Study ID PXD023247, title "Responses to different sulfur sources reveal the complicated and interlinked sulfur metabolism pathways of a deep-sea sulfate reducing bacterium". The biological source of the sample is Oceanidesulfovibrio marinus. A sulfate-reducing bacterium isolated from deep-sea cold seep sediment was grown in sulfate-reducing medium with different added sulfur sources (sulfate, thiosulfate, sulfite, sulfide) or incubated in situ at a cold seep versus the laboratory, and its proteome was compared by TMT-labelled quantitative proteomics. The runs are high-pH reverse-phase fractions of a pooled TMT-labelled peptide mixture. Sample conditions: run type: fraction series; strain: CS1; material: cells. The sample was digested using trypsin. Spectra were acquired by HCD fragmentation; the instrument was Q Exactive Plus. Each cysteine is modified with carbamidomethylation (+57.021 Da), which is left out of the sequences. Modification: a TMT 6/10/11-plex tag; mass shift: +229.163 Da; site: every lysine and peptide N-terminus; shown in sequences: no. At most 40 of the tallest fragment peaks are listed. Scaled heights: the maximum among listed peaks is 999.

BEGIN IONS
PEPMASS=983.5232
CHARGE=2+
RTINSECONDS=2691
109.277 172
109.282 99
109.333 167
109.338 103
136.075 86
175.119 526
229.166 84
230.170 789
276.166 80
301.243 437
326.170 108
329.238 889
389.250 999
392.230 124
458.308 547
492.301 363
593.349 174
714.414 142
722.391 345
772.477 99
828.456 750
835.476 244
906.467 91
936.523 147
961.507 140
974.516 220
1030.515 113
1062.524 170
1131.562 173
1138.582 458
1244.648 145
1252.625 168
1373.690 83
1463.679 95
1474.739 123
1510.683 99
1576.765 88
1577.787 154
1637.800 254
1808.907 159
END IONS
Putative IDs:
1. VYTELTSDNPIDLTR (99%)
PTMs: only the fixed ones; Formula: C83[13C]4H141N20[15N]O30; Calculated mass: 1965.0258 Da; Cleavages seen: 11 of 14
Annotated peaks:
136.08 imm(Y)
175.12 y1
230.17 cleaved tag
276.17 y2
301.24 a1
326.17 internal PID
329.24 b1
389.25 y3
492.30 b2
593.35 b3
714.41 y6
722.39 b4
828.46 y7
835.48 b5
936.52 b6
974.52 parent-18^2
1030.52 y9
1131.56 y10
1138.58 b8
1244.65 y11
1252.63 b9
1373.69 y12
1474.74 y13
1577.79 b12
1637.80 y14